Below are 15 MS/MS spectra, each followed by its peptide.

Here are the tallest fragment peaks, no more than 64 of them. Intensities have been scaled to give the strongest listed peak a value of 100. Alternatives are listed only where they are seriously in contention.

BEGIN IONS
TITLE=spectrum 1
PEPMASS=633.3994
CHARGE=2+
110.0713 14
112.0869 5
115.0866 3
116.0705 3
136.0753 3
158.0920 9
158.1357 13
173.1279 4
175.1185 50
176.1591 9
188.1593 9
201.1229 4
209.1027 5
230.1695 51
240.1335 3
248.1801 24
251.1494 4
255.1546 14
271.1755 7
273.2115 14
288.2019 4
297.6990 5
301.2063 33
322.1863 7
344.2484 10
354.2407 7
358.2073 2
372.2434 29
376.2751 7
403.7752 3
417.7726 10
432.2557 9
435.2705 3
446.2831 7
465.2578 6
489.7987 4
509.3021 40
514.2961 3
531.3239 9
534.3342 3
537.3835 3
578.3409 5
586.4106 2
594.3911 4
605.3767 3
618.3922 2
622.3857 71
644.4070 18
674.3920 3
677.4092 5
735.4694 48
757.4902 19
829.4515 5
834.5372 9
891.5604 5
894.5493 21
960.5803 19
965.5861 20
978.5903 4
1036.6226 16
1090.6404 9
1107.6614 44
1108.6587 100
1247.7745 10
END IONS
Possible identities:
  (tmt)-AAHLLVGSIR: 99%
Modifications: a TMT 6/10/11-plex tag on the N-terminus | Precursor neutral mass: 1264.784 Da
Fragment matches: 110.0713 immonium H, 112.0869 immonium R-NH3, 158.0920 y1-NH3+, 173.1279 int SI-CO, 175.1185 y1+, 201.1229 int SI, 209.1027 int AH, 230.1695 intact tag, 251.1494 int HL, 271.1755 y2-NH3+, 273.2115 a1+, 288.2019 y2+, 301.2063 b1+, 322.1863 int AHL, 344.2484 a2+, 358.2073 y3-NH3+, 372.2434 b2+, 417.7726 b6++, 432.2557 y4+, 435.2705 int AHLL, 446.2831 b7++, 489.7987 b8++, 509.3021 b3+, 514.2961 y5-NH3+, 531.3239 y5+, 594.3911 a4+, 622.3857 b4+, 644.4070 y6+, 735.4694 b5+, 757.4902 y7+, 834.5372 b6+, 891.5604 b7+, 894.5493 y8+, 960.5803 b8-H2O+, 965.5861 y9+, 978.5903 b8+

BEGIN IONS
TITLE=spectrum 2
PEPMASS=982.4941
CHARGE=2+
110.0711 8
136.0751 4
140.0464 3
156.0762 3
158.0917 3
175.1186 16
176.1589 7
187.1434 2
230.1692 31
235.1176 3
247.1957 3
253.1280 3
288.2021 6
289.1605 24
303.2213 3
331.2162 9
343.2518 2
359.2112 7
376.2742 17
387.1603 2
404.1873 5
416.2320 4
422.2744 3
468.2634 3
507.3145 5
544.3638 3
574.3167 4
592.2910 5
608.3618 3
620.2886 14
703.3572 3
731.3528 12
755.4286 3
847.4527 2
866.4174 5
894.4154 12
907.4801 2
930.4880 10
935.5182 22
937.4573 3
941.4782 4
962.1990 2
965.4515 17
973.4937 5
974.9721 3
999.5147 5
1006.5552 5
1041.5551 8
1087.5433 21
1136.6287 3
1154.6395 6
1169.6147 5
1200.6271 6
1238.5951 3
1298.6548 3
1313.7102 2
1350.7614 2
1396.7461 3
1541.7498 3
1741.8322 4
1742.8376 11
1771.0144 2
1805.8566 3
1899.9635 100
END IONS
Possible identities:
  (tmt)-EGWEYAPM(ox)FTMK(tmt): 90%
Modifications: a TMT 6/10/11-plex tag on the N-terminus, oxidation on M8 and a TMT 6/10/11-plex tag on K12 | Precursor neutral mass: 1962.974 Da
Fragment matches: 136.0751 immonium Y, 230.1692 intact tag, 331.2162 a1+, 359.2112 b1+, 376.2742 y1+, 416.2320 b2+, 507.3145 y2+, 574.3167 a3+, 608.3618 y3+, 703.3572 a4+, 731.3528 b4+, 755.4286 y4+, 866.4174 a5+, 894.4154 b5+, 935.5182 y6-CH4SO+, 937.4573 a6+, 965.4515 b6+, 999.5147 y6+, 1006.5552 y7-CH4SO+, 1169.6147 y8-CH4SO+, 1298.6548 y9-CH4SO+, 1541.7498 y11-CH4SO+

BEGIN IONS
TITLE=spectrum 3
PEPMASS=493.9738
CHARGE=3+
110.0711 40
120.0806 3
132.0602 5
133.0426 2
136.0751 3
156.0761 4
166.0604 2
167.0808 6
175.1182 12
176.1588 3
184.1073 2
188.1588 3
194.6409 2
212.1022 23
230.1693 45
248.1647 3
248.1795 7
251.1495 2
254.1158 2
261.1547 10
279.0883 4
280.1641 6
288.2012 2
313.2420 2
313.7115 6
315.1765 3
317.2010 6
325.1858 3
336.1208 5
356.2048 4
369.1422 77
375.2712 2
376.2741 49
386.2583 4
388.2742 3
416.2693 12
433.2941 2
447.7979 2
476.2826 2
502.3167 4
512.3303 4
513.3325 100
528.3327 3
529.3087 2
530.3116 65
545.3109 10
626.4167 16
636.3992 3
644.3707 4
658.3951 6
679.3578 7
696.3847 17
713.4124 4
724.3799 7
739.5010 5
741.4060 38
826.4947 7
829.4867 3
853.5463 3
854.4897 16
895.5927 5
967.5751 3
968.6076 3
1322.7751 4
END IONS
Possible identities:
  (tmt)-SVNPNLLHK(tmt): 99%
Modifications: a TMT 6/10/11-plex tag on the N-terminus and a TMT 6/10/11-plex tag on K9 | Precursor neutral mass: 1478.900 Da
Fragment matches: 110.0711 immonium H, 184.1073 int NP-CO, 212.1022 int NP, 230.1693 intact tag, 251.1495 int LH, 313.7115 y3++, 317.2010 b1+, 325.1858 int PNL, 376.2741 y1+, 388.2742 a2+, 416.2693 b2+, 502.3167 a3+, 513.3325 y2+, 530.3116 b3+, 626.4167 y3+, 713.4124 a5+, 724.3799 b5-NH3+, 739.5010 y4+, 741.4060 b5+, 826.4947 a6+, 853.5463 y5+, 854.4897 b6+, 967.5751 b7+

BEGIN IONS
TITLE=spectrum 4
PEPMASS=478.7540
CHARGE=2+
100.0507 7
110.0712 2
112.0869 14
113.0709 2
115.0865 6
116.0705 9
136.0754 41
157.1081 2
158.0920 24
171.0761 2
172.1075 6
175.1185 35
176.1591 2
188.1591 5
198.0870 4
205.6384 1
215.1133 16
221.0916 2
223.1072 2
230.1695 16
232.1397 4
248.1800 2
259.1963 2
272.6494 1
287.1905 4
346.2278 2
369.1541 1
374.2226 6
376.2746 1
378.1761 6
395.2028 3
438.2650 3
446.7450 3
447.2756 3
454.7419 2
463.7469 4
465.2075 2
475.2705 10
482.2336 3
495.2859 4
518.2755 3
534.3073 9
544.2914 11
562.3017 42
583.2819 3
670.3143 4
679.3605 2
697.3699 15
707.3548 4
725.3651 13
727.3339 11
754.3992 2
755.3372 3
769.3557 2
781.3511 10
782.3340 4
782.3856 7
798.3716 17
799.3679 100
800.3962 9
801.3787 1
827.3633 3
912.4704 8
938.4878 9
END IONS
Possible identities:
  (tmt)-GSTSYGR: 99%
Modifications: a TMT 6/10/11-plex tag on the N-terminus | Precursor neutral mass: 955.493 Da
Fragment matches: 112.0869 immonium R-NH3, 136.0754 immonium Y, 157.1081 y1-H2O+, 158.0920 y1-NH3+, 175.1185 y1+, 215.1133 y2-NH3+, 221.0916 int YG, 230.1695 intact tag, 232.1397 y2+, 259.1963 a1+, 287.1905 b1+, 346.2278 a2+, 374.2226 b2+, 378.1761 y3-NH3+, 395.2028 y3+, 447.2756 a3+, 465.2075 y4-NH3+, 475.2705 b3+, 482.2336 y4+, 534.3073 a4+, 544.2914 b4-H2O+, 562.3017 b4+, 583.2819 y5+, 670.3143 y6+, 697.3699 a5+, 707.3548 b5-H2O+, 725.3651 b5+, 782.3856 b6+

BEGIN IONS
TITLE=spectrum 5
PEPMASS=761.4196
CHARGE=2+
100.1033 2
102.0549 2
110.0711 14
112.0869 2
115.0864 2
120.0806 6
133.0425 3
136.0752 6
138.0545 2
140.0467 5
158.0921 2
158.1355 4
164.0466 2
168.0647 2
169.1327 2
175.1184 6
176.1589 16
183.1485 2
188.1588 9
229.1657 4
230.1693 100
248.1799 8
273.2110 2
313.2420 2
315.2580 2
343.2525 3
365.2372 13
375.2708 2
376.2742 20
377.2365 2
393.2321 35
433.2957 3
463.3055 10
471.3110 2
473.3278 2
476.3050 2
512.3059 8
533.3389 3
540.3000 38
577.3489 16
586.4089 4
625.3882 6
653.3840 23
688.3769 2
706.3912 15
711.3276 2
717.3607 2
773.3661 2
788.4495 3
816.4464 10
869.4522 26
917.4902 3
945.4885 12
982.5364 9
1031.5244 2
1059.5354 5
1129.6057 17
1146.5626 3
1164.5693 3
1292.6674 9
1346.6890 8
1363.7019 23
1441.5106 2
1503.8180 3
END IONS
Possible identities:
  (tmt)-YFIYENSK(tmt): 99%
Modifications: a TMT 6/10/11-plex tag on the N-terminus and a TMT 6/10/11-plex tag on K8 | Precursor neutral mass: 1520.825 Da
Fragment matches: 102.0549 immonium E, 120.0806 immonium F, 136.0752 immonium Y, 230.1693 intact tag, 365.2372 a1+, 376.2742 y1+, 393.2321 b1+, 463.3055 y2+, 512.3059 a2+, 540.3000 b2+, 577.3489 y3+, 625.3882 a3+, 653.3840 b3+, 688.3769 y4-H2O+, 706.3912 y4+, 788.4495 a4+, 816.4464 b4+, 869.4522 y5+, 917.4902 a5+, 945.4885 b5+, 982.5364 y6+, 1059.5354 b6+, 1129.6057 y7+, 1146.5626 b7+

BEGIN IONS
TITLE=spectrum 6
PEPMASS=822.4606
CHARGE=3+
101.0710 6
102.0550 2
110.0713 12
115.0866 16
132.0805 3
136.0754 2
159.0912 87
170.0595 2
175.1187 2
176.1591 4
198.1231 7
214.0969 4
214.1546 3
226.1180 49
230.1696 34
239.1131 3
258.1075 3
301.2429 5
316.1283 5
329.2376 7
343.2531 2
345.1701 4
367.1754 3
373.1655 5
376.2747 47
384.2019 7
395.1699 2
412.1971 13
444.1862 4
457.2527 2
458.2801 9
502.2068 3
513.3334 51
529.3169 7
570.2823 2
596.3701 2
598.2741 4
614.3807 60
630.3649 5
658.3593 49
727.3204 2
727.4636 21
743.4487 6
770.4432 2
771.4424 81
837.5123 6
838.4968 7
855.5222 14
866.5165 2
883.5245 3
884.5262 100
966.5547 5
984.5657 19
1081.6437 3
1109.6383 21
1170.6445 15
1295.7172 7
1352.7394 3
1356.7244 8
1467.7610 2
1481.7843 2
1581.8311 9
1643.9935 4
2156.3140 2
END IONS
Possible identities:
  (tmt)-VEAELLPQWWEQITHK(tmt): 99%
Modifications: a TMT 6/10/11-plex tag on the N-terminus and a TMT 6/10/11-plex tag on K16 | Precursor neutral mass: 2464.360 Da
Fragment matches: 101.0710 immonium Q, 102.0550 immonium E, 110.0713 immonium H, 159.0912 immonium W, 198.1231 int PQ-CO, 226.1180 int PQ, 230.1696 intact tag, 239.1131 int TH, 258.1075 int EQ, 301.2429 a1+, 316.1283 int WE, 329.2376 b1+, 345.1701 int WW-CO, 373.1655 int WW, 376.2747 y1+, 412.1971 int PQW, 444.1862 int WEQ, 458.2801 b2+, 502.2068 int WWE, 513.3334 y2+, 529.3169 b3+, 596.3701 y3-H2O+, 598.2741 int PQWW, 614.3807 y3+, 630.3649 a4+, 658.3593 b4+, 727.3204 int PQWWE, 727.4636 y4+, 743.4487 a5+, 771.4424 b5+, 837.5123 y5-H2O+, 838.4968 y5-NH3+, 855.5222 y5+, 866.5165 b6-H2O+, 884.5262 b6+, 966.5547 y6-H2O+, 984.5657 y6+, 1081.6437 a8+, 1109.6383 b8+, 1170.6445 y7+, 1295.7172 b9+, 1356.7244 y8+, 1467.7610 y9-NH3+, 1481.7843 b10+, 1581.8311 y10+

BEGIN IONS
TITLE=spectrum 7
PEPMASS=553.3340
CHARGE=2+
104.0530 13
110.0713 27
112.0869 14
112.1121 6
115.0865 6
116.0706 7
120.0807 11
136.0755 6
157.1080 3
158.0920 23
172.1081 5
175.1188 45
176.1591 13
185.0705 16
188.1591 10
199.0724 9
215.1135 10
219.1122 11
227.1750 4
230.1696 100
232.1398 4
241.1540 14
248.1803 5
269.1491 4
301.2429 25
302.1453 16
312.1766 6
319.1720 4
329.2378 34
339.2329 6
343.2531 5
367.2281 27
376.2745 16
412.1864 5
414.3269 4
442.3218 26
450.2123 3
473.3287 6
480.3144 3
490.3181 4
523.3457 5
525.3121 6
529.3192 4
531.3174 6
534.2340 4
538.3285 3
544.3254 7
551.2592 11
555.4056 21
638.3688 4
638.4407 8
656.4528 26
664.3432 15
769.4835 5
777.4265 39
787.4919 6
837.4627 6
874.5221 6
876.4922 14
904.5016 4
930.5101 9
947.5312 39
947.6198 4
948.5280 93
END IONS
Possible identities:
  (tmt)-VIITMSGR: 99%
Modifications: a TMT 6/10/11-plex tag on the N-terminus | Precursor neutral mass: 1104.653 Da
Fragment matches: 104.0530 immonium M, 112.0869 immonium R-NH3, 157.1080 y1-H2O+, 158.0920 y1-NH3+, 175.1188 y1+, 215.1135 y2-NH3+, 230.1696 intact tag, 232.1398 y2+, 301.2429 a1+, 302.1453 y3-NH3+, 319.1720 y3+, 329.2378 b1+, 414.3269 a2+, 442.3218 b2+, 450.2123 y4+, 534.2340 y5-NH3+, 544.3254 p-H2O++, 551.2592 y5+, 555.4056 b3+, 638.4407 b4-H2O+, 656.4528 b4+, 664.3432 y6+, 769.4835 b5-H2O+, 777.4265 y7+, 787.4919 b5+, 874.5221 b6+

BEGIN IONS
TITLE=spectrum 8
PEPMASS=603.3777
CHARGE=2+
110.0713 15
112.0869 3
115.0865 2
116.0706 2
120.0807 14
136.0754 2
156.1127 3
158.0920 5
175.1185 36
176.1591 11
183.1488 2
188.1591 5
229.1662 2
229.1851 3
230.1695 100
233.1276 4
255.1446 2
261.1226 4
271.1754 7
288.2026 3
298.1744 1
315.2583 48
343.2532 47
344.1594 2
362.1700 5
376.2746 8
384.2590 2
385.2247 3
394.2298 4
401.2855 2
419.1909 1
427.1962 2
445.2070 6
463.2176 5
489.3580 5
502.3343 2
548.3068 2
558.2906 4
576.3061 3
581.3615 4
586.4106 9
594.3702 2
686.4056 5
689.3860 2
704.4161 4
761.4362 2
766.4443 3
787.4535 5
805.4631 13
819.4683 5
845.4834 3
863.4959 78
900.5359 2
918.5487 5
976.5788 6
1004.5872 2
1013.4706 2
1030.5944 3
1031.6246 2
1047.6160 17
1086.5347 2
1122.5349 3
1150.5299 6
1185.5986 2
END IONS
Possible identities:
  (tmt)-IPYTTILR: 99%
Modifications: a TMT 6/10/11-plex tag on the N-terminus | Precursor neutral mass: 1204.741 Da
Fragment matches: 112.0869 immonium R-NH3, 136.0754 immonium Y, 158.0920 y1-NH3+, 175.1185 y1+, 230.1695 intact tag, 233.1276 int PY-CO, 261.1226 int PY, 271.1754 y2-NH3+, 288.2026 y2+, 315.2583 a1+, 343.2532 b1+, 344.1594 int PYT-H2O, 362.1700 int PYT, 384.2590 y3-NH3+, 401.2855 y3+, 463.2176 int PYTT, 502.3343 y4+, 594.3702 p-H2O++, 686.4056 b4-H2O+, 689.3860 int PYTTIL, 704.4161 b4+, 766.4443 y6+, 787.4535 b5-H2O+, 805.4631 b5+, 845.4834 y7-H2O+, 863.4959 y7+, 900.5359 b6-H2O+, 918.5487 b6+, 1031.6246 b7+

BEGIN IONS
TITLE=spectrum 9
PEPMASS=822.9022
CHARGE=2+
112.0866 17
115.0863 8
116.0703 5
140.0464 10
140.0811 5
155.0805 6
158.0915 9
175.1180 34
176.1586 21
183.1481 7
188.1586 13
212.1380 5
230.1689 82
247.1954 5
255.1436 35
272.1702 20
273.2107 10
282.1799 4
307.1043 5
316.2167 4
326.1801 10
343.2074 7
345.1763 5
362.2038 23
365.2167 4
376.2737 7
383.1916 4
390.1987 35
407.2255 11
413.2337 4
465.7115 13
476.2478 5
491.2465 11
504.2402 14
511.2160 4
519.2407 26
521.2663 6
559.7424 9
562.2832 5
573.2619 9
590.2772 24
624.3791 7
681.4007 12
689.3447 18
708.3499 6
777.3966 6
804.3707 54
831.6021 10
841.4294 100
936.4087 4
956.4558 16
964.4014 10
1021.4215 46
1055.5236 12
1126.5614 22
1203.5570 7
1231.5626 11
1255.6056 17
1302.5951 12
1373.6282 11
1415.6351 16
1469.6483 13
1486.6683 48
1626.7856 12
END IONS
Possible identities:
  (tmt)-C(cam)EAVDC(cam)GPLAAPR: 99%
Modifications: a TMT 6/10/11-plex tag on the N-terminus, carbamidomethylation on C1 and carbamidomethylation on C6 | Precursor neutral mass: 1643.790 Da
Fragment matches: 112.0866 immonium R-NH3, 155.0805 int GP, 158.0915 y1-NH3+, 175.1180 y1+, 230.1689 intact tag, 255.1436 y2-NH3+, 272.1702 y2+, 282.1799 int PLA, 326.1801 y3-NH3+, 343.2074 y3+, 362.2038 a1+, 390.1987 b1+, 491.2465 a2+, 519.2407 b2+, 562.2832 a3+, 590.2772 b3+, 624.3791 y6+, 681.4007 y7+, 689.3447 b4+, 804.3707 b5+, 841.4294 y8+, 936.4087 a6+, 956.4558 y9+, 964.4014 b6+, 1021.4215 b7+, 1055.5236 y10+, 1126.5614 y11+, 1203.5570 a9+, 1231.5626 b9+, 1255.6056 y12+, 1302.5951 b10+, 1373.6282 b11+

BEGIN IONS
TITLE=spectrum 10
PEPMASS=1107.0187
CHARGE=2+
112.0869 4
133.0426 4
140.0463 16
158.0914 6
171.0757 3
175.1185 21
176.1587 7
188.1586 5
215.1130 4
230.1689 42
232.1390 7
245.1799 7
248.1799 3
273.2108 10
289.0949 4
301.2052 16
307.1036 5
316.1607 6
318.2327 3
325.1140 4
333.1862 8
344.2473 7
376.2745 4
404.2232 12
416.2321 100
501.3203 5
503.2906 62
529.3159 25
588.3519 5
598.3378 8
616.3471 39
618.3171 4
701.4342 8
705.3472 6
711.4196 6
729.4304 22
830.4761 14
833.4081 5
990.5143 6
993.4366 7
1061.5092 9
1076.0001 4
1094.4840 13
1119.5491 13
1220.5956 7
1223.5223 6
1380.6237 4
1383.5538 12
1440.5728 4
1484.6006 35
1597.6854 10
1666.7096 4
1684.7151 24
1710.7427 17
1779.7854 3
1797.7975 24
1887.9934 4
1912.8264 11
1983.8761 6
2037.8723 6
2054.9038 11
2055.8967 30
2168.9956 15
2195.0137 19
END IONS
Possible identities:
  (tmt)-ADISITC(cam)ETC(cam)QSDVATGR: 99%
Modifications: a TMT 6/10/11-plex tag on the N-terminus, carbamidomethylation on C7 and carbamidomethylation on C10 | Precursor neutral mass: 2212.023 Da
Fragment matches: 112.0869 immonium R-NH3, 133.0426 immonium C(cam), 158.0914 y1-NH3+, 175.1185 y1+, 215.1130 y2-NH3+, 230.1689 intact tag, 232.1390 y2+, 273.2108 a1+, 289.0949 int C(cam)Q, 301.2052 b1+, 316.1607 y3-NH3+, 333.1862 y3+, 404.2232 y4+, 416.2321 b2+, 501.3203 a3+, 503.2906 y5+, 529.3159 b3+, 588.3519 a4+, 598.3378 b4-H2O+, 616.3471 b4+, 618.3171 y6+, 701.4342 a5+, 705.3472 y7+, 711.4196 b5-H2O+, 729.4304 b5+, 830.4761 b6+, 833.4081 y8+, 990.5143 b7+, 993.4366 y9+, 1094.4840 y10+, 1119.5491 b8+, 1220.5956 b9+, 1223.5223 y11+, 1380.6237 b10+, 1383.5538 y12+, 1484.6006 y13+, 1597.6854 y14+, 1666.7096 y15-H2O+, 1684.7151 y15+, 1710.7427 b13+, 1779.7854 y16-H2O+, 1797.7975 y16+, 1912.8264 y17+

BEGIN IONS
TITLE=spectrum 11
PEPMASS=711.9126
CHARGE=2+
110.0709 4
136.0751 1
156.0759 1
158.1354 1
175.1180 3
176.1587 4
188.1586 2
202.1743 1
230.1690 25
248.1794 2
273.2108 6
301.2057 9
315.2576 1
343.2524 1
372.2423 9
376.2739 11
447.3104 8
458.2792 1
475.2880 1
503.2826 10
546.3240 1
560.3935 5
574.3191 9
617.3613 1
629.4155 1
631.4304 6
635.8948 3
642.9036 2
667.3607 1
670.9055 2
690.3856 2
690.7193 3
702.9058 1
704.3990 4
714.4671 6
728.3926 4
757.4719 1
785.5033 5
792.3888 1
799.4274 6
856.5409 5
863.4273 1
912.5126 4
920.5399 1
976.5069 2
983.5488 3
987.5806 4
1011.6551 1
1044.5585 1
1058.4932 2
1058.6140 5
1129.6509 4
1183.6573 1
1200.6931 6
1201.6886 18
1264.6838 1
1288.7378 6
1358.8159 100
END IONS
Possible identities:
  (tmt)-AAMAAM(ox)ALAK(tmt): 99%
Modifications: a TMT 6/10/11-plex tag on the N-terminus, oxidation on M6 and a TMT 6/10/11-plex tag on K10 | Precursor neutral mass: 1421.811 Da
Fragment matches: 230.1690 intact tag, 273.2108 a1+, 301.2057 b1+, 372.2423 b2+, 376.2739 y1+, 447.3104 y2+, 475.2880 a3+, 503.2826 b3+, 546.3240 a4+, 560.3935 y3+, 574.3191 b4+, 631.4304 y4+, 702.9058 p-H2O++, 714.4671 y5-CH4SO+, 728.3926 b6-CH4SO+, 785.5033 y6-CH4SO+, 792.3888 b6+, 799.4274 b7-CH4SO+, 856.5409 y7-CH4SO+, 863.4273 b7+, 912.5126 b8-CH4SO+, 920.5399 y7+, 976.5069 b8+, 983.5488 b9-CH4SO+, 987.5806 y8-CH4SO+, 1058.6140 y9-CH4SO+

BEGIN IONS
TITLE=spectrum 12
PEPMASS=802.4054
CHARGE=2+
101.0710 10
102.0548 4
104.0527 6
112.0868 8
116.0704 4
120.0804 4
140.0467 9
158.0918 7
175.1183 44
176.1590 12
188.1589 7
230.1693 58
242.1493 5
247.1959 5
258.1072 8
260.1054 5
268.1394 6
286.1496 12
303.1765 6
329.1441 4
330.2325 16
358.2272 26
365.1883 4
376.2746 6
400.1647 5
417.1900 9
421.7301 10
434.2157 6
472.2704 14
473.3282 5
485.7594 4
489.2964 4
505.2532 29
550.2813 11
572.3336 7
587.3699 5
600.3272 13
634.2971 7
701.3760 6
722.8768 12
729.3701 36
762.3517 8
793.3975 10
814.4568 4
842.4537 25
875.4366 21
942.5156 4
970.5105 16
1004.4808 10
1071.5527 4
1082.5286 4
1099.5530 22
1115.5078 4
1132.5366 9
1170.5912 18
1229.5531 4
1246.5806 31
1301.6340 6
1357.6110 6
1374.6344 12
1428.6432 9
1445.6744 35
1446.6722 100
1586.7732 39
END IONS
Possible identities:
  (tmt)-QNQELQEAMQR: 99%
Modifications: a TMT 6/10/11-plex tag on the N-terminus | Precursor neutral mass: 1602.796 Da
Fragment matches: 101.0710 immonium Q, 102.0548 immonium E, 104.0527 immonium M, 112.0868 immonium R-NH3, 158.0918 y1-NH3+, 175.1183 y1+, 230.1693 intact tag, 242.1493 int LQ, 258.1072 int QE, 260.1054 int MQ, 286.1496 y2-NH3+, 303.1765 y2+, 329.1441 int QEA, 330.2325 a1+, 358.2272 b1+, 417.1900 y3-NH3+, 434.2157 y3+, 472.2704 b2+, 505.2532 y4+, 572.3336 a3+, 600.3272 b3+, 634.2971 y5+, 701.3760 a4+, 729.3701 b4+, 762.3517 y6+, 793.3975 p-H2O++, 814.4568 a5+, 842.4537 b5+, 875.4366 y7+, 942.5156 a6+, 970.5105 b6+, 1004.4808 y8+, 1071.5527 a7+, 1082.5286 b7-NH3+, 1099.5530 b7+, 1115.5078 y9-NH3+, 1132.5366 y9+, 1170.5912 b8+, 1229.5531 y10-NH3+, 1246.5806 y10+, 1301.6340 b9+

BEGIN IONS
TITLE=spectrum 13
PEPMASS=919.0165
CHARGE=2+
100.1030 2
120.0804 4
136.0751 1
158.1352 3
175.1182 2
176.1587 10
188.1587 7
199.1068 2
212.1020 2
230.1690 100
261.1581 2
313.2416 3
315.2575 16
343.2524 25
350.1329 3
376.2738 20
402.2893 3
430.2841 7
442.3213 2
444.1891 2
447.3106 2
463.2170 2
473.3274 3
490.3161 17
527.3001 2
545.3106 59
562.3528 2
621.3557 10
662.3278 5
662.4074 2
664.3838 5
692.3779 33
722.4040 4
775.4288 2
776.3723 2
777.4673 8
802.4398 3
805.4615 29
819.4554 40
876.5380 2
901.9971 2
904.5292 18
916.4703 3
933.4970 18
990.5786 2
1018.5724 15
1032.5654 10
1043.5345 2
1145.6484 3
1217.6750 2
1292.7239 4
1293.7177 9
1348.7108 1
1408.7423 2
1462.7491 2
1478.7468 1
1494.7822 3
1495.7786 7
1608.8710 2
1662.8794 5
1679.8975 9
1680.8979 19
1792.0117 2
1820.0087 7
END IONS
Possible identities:
  (tmt)-LSDFIVNPTMNK(tmt): 99%
Modifications: a TMT 6/10/11-plex tag on the N-terminus and a TMT 6/10/11-plex tag on K12 | Precursor neutral mass: 1836.018 Da
Fragment matches: 120.0804 immonium F, 199.1068 int PT, 212.1020 int NP, 230.1690 intact tag, 261.1581 int FI, 315.2575 a1+, 343.2524 b1+, 350.1329 int SDF, 376.2738 y1+, 402.2893 a2+, 430.2841 b2+, 444.1891 int NPTM, 463.2170 int SDFI, 490.3161 y2+, 527.3001 b3-H2O+, 545.3106 b3+, 621.3557 y3+, 664.3838 a4+, 692.3779 b4+, 722.4040 y4+, 777.4673 a5+, 805.4615 b5+, 819.4554 y5+, 876.5380 a6+, 904.5292 b6+, 916.4703 y6-NH3+, 933.4970 y6+, 990.5786 a7+, 1018.5724 b7+, 1032.5654 y7+, 1145.6484 y8+, 1292.7239 y9+, 1494.7822 y11+

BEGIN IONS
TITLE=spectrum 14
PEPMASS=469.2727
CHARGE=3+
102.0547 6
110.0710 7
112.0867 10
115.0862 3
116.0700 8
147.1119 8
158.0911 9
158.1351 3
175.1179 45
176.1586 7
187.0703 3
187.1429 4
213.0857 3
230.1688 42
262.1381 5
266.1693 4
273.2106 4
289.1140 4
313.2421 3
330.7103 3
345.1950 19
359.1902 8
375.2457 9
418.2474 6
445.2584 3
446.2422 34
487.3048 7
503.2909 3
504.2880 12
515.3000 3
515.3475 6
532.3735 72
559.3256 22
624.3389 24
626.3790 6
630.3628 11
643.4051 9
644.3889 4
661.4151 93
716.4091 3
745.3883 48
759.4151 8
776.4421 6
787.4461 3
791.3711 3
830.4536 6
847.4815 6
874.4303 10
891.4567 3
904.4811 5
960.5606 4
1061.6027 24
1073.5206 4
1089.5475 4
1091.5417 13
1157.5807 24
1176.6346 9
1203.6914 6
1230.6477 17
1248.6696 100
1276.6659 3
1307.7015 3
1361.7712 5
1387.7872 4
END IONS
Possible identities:
  (tmt)-DTIADEK(tmt)R: 99%
Modifications: a TMT 6/10/11-plex tag on the N-terminus and a TMT 6/10/11-plex tag on K7 | Precursor neutral mass: 1404.796 Da
Fragment matches: 102.0547 immonium E, 112.0867 immonium R-NH3, 158.0911 y1-NH3+, 175.1179 y1+, 187.0703 int AD, 230.1688 intact tag, 345.1950 b1+, 418.2474 a2+, 446.2422 b2+, 487.3048 int EK(tmt), 515.3475 y2-NH3+, 532.3735 y2+, 559.3256 b3+, 630.3628 b4+, 643.4051 y3-H2O+, 644.3889 y3-NH3+, 661.4151 y3+, 745.3883 b5+, 759.4151 y4-NH3+, 776.4421 y4+, 830.4536 y5-NH3+, 847.4815 y5+, 874.4303 b6+, 960.5606 y6+, 1061.6027 y7+

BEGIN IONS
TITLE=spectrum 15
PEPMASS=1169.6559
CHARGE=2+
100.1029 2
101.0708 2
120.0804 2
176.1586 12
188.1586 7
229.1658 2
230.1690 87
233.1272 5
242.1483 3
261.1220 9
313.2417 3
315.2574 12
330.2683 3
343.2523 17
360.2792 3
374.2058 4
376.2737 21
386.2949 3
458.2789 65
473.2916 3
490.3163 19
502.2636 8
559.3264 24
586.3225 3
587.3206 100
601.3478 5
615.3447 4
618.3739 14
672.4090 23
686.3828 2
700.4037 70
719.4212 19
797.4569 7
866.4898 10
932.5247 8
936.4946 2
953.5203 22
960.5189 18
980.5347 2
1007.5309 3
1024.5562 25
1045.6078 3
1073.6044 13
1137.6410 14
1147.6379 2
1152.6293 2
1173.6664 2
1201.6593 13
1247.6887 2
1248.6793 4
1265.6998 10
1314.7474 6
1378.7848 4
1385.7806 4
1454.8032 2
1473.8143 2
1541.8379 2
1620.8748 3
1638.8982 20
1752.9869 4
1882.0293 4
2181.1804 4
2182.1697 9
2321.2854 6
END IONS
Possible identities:
  (tmt)-LDELPYLQIASFTQNK(tmt): 99%
Modifications: a TMT 6/10/11-plex tag on the N-terminus and a TMT 6/10/11-plex tag on K16 | Precursor neutral mass: 2337.297 Da
Fragment matches: 101.0708 immonium Q, 120.0804 immonium F, 230.1690 intact tag, 233.1272 int PY-CO, 242.1483 int LQ, 261.1220 int PY, 315.2574 a1+, 343.2523 b1+, 374.2058 int LPY, 376.2737 y1+, 458.2789 b2+, 473.2916 y2-NH3+, 490.3163 y2+, 502.2636 int PYLQ, 559.3264 a3+, 587.3206 b3+, 601.3478 y3-NH3+, 615.3447 int PYLQI, 618.3739 y3+, 672.4090 a4+, 686.3828 int PYLQIA, 700.4037 b4+, 719.4212 y4+, 797.4569 b5+, 866.4898 y5+, 932.5247 a6+, 936.4946 y6-NH3+, 953.5203 y6+, 960.5189 b6+, 1007.5309 y7-NH3+, 1024.5562 y7+, 1045.6078 a7+, 1073.6044 b7+, 1137.6410 y8+, 1173.6664 a8+, 1201.6593 b8+, 1247.6887 y9-H2O+, 1248.6793 y9-NH3+, 1265.6998 y9+, 1314.7474 b9+, 1378.7848 y10+, 1385.7806 b10+, 1454.8032 b11-H2O+, 1541.8379 y11+, 1620.8748 y12-H2O+, 1638.8982 y12+

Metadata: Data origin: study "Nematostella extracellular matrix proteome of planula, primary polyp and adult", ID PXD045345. Sampled organism(s): Nematostella vectensis. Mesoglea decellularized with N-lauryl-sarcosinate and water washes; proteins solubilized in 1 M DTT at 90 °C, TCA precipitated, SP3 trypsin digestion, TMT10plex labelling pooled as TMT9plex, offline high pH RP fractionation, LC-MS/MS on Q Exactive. Digestion: trypsin. Instrument for these spectra: Q Exactive.